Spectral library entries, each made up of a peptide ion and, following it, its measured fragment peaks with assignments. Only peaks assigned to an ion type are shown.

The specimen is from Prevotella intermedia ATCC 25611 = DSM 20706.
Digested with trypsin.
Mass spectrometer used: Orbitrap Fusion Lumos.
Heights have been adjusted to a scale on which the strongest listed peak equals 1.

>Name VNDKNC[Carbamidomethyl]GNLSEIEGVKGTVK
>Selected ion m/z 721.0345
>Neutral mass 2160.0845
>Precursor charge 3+
m/z: 129.1017; Int: 0.503 "y1-H2O"
m/z: 130.0857; Int: 0.201 "y1-NH3"
m/z: 147.1123; Int: 0.310 "y1"
m/z: 197.0917; Int: 0.081 "b2-NH3"
m/z: 214.1179; Int: 0.179 "b2"
m/z: 217.0812; Int: 0.115 "internal-SE"
m/z: 228.1335; Int: 0.063 "internal-NL"
m/z: 243.1335; Int: 0.068 "internal-EI"
m/z: 244.1285; Int: 0.088 "internal-DK"
m/z: 246.1808; Int: 0.113 "y2"
m/z: 329.1454; Int: 0.123 "b3"
m/z: 344.7203; Int: 0.107 "y7 2+"
m/z: 347.2281; Int: 0.109 "y3"
m/z: 386.2394; Int: 0.151 "y4-H2O"
m/z: 400.2377; Int: 0.133 "y8-H2O 2+"
m/z: 404.2499; Int: 0.301 "y4"
m/z: 409.2417; Int: 0.095 "y8 2+"
m/z: 443.1795; Int: 0.071 "b8-NH3 2+"
m/z: 443.6812; Int: 0.077 "b8-NH3 2+ 13C"
m/z: 451.6923; Int: 0.158 "b8 2+"
m/z: 457.2391; Int: 0.070 "b4"
m/z: 465.7849; Int: 0.081 "y9 2+"
m/z: 508.2346; Int: 0.211 "b9 2+"
m/z: 521.2966; Int: 0.087 "y10-H2O 2+"
m/z: 532.3445; Int: 0.340 "y5"
m/z: 542.7474; Int: 0.096 "b10-H2O 2+"
m/z: 551.7504; Int: 0.075 "b10 2+"
m/z: 571.2828; Int: 0.105 "b5"
m/z: 573.8220; Int: 0.163 "y11 2+"
m/z: 607.2676; Int: 0.062 "b11-H2O 2+"
m/z: 607.7641; Int: 0.094 "b11-NH3 2+"
m/z: 616.2713; Int: 0.135 "b11 2+"
m/z: 631.4122; Int: 0.102 "y6"
m/z: 670.4277; Int: 0.070 "y7-H2O"
m/z: 688.0110; Int: 0.112 "y19 3+"
m/z: 688.4344; Int: 0.797 "y7"
m/z: 715.3621; Int: 0.120 "parent-NH3 3+"
m/z: 715.8971; Int: 0.070 "y14 2+"
m/z: 731.3109; Int: 0.085 "b6"
m/z: 788.3304; Int: 0.068 "b7"
m/z: 799.4664; Int: 0.258 "y8-H2O"
m/z: 817.4769; Int: 1.000 "y8"
m/z: 844.4249; Int: 0.062 "y16-NH3 2+"
m/z: 852.9326; Int: 0.155 "y16 2+"
m/z: 885.3558; Int: 0.061 "b8-NH3"
m/z: 902.3760; Int: 0.388 "b8"
m/z: 916.9813; Int: 0.066 "y17 2+"
m/z: 917.4798; Int: 0.108 "y17 2+ 13C"
m/z: 930.5600; Int: 0.581 "y9"
m/z: 958.4572; Int: 0.111 "b18 2+"
m/z: 974.4943; Int: 0.126 "y18 2+"
m/z: 998.4401; Int: 0.077 "b9-NH3"
m/z: 1015.4599; Int: 0.151 "b9"
m/z: 1031.5165; Int: 0.081 "y19 2+"
m/z: 1032.0168; Int: 0.131 "y19 2+ 13C"
m/z: 1041.5922; Int: 0.146 "y10-H2O"
m/z: 1059.6039; Int: 0.465 "y10"
m/z: 1102.4969; Int: 0.088 "b10"
m/z: 1128.6169; Int: 0.085 "y11-H2O"
m/z: 1146.6329; Int: 0.617 "y11"
m/z: 1214.5140; Int: 0.061 "b11-NH3"
m/z: 1215.5107; Int: 0.064 "b11-NH3 13C"
m/z: 1231.5353; Int: 0.280 "b11"
m/z: 1259.7245; Int: 0.097 "y12"
Confidence in the match: firm

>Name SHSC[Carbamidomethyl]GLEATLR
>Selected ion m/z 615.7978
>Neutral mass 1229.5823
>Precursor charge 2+
m/z: 86.0960; Int: 0.013 "imm L/I"
m/z: 110.0709; Int: 0.045 "imm H"
m/z: 175.1186; Int: 0.079 "y1"
m/z: 197.1030; Int: 0.127 "a2"
m/z: 207.0873; Int: 0.031 "b2-H2O"
m/z: 225.0979; Int: 0.808 "b2"
m/z: 271.1762; Int: 0.010 "y2-NH3"
m/z: 288.2029; Int: 0.011 "y2"
m/z: 294.1194; Int: 0.071 "b3-H2O"
m/z: 312.1299; Int: 0.137 "b3"
m/z: 389.2508; Int: 0.018 "y3"
m/z: 454.1495; Int: 0.020 "b4-H2O"
m/z: 460.2873; Int: 0.089 "y4"
m/z: 472.1592; Int: 0.017 "b4"
m/z: 529.1807; Int: 0.011 "b5"
m/z: 563.2760; Int: 0.062 "y10-H2O 2+"
m/z: 572.2817; Int: 0.149 "y10 2+"
m/z: 589.3299; Int: 0.065 "y5"
m/z: 606.7922; Int: 0.183 "parent-H2O 2+"
m/z: 642.2668; Int: 0.025 "b6"
m/z: 702.4134; Int: 0.034 "y6"
m/z: 759.4344; Int: 0.152 "y7"
m/z: 771.3065; Int: 0.023 "b7"
m/z: 842.3441; Int: 0.015 "b8"
m/z: 902.4380; Int: 0.019 "y8-NH3"
m/z: 919.4645; Int: 0.333 "y8"
m/z: 943.3914; Int: 0.012 "b9"
m/z: 988.4849; Int: 0.090 "y9-H2O"
m/z: 1006.4956; Int: 1.000 "y9"
Confidence in the match: firm

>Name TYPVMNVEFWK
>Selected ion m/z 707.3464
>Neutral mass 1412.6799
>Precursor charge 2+
m/z: 104.0527; Int: 0.015 "imm M"
m/z: 120.0806; Int: 0.025 "imm F"
m/z: 129.1020; Int: 0.043 "y1-H2O"
m/z: 130.0860; Int: 0.031 "y1-NH3"
m/z: 136.0755; Int: 0.083 "imm Y"
m/z: 147.1126; Int: 0.083 "y1"
m/z: 159.0915; Int: 0.069 "imm W"
m/z: 169.1334; Int: 0.494 "internal-PV-CO"
m/z: 197.1284; Int: 0.323 "internal-PV"
m/z: 214.1185; Int: 0.020 "internal-NV"
m/z: 229.1181; Int: 0.010 "internal-VE"
m/z: 237.1234; Int: 1.000 "a2"
m/z: 246.0908; Int: 0.034 "internal-MN"
m/z: 265.1184; Int: 0.115 "b2"
m/z: 306.1597; Int: 0.015 "internal-FW-CO"
m/z: 316.1658; Int: 0.014 "y2-NH3"
m/z: 328.1690; Int: 0.059 "internal-PVM"
m/z: 333.1923; Int: 0.122 "y2"
m/z: 334.1547; Int: 0.023 "internal-FW"
m/z: 343.1611; Int: 0.033 "internal-NVE"
m/z: 345.1593; Int: 0.040 "internal-VMN"
m/z: 362.1711; Int: 0.013 "b3"
m/z: 376.1873; Int: 0.018 "internal-VEF"
m/z: 442.2119; Int: 0.072 "internal-PVMN"
m/z: 474.2018; Int: 0.031 "internal-MNVE"
m/z: 480.2607; Int: 0.119 "y3"
m/z: 490.2303; Int: 0.033 "internal-NVEF"
m/z: 541.2802; Int: 0.069 "internal-PVMNV"
m/z: 575.2919; Int: 0.172 "y9 2+"
m/z: 591.2916; Int: 0.016 "y4-H2O"
m/z: 609.3031; Int: 0.094 "y4"
m/z: 670.3231; Int: 0.075 "internal-PVMNVE"
m/z: 805.3914; Int: 0.012 "b7"
m/z: 822.4144; Int: 0.140 "y6"
m/z: 953.4544; Int: 0.448 "y7"
m/z: 954.4572; Int: 0.469 "y7 13C"
m/z: 1052.5228; Int: 0.140 "y8"
m/z: 1053.5248; Int: 0.159 "y8 13C"
m/z: 1149.5753; Int: 0.248 "y9"
m/z: 1150.5784; Int: 0.352 "y9 13C"
Confidence in the match: firm

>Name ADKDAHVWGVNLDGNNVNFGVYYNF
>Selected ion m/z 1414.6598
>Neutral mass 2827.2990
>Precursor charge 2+
m/z: 110.0709; Int: 0.078 "imm H"
m/z: 136.0755; Int: 0.542 "imm Y"
m/z: 214.1179; Int: 0.106 "internal-VN"
m/z: 235.1443; Int: 0.088 "internal-VY-CO"
m/z: 262.1187; Int: 0.353 "y2-H2O"
m/z: 263.1026; Int: 0.198 "y2-NH3"
m/z: 263.1386; Int: 0.125 "internal-VY"
m/z: 271.1391; Int: 0.141 "internal-GVN"
m/z: 278.1135; Int: 0.316 "internal-YN"
m/z: 280.1292; Int: 0.423 "y2"
m/z: 299.1389; Int: 0.348 "internal-YY-CO"
m/z: 304.1657; Int: 0.128 "internal-FGV"
m/z: 319.1402; Int: 0.324 "internal-NFG"
m/z: 320.1596; Int: 0.230 "internal-GVY"
m/z: 327.1344; Int: 0.310 "internal-YY"
m/z: 418.2095; Int: 0.217 "internal-VNFG"
m/z: 423.1997; Int: 0.097 "internal-DAHV"
m/z: 430.1931; Int: 0.107 "b4"
m/z: 441.1775; Int: 0.289 "internal-YYN"
m/z: 467.2271; Int: 0.095 "internal-FGVY"
m/z: 483.2239; Int: 0.136 "b5-H2O"
m/z: 501.2309; Int: 0.182 "b5"
m/z: 610.2942; Int: 0.162 "a6"
m/z: 638.2905; Int: 0.477 "b6"
m/z: 709.3630; Int: 0.297 "a7"
m/z: 737.3585; Int: 1.000 "b7"
m/z: 853.8979; Int: 0.152 "b16 2+"
m/z: 854.4018; Int: 0.210 "b16 2+ 13C"
m/z: 903.4293; Int: 0.146 "b17 2+"
m/z: 923.4355; Int: 0.566 "b8"
m/z: 980.4528; Int: 0.406 "b9"
m/z: 1051.5258; Int: 0.195 "a10"
m/z: 1053.4872; Int: 0.103 "b20-H2O 2+"
m/z: 1062.5070; Int: 0.122 "b20 2+"
m/z: 1079.5277; Int: 0.442 "b10"
m/z: 1103.5251; Int: 0.183 "b21-NH3 2+"
m/z: 1112.0289; Int: 0.117 "b21 2+"
m/z: 1175.5575; Int: 0.136 "b11-H2O"
m/z: 1193.5641; Int: 0.189 "b11"
m/z: 1306.6527; Int: 0.188 "b12"
m/z: 1421.6755; Int: 0.351 "b13"
m/z: 1422.6841; Int: 0.428 "b13 13C"
m/z: 1706.7988; Int: 0.157 "b16"
m/z: 1805.8409; Int: 0.094 "b17"
m/z: 1806.8586; Int: 0.144 "b17 13C"
Confidence in the match: firm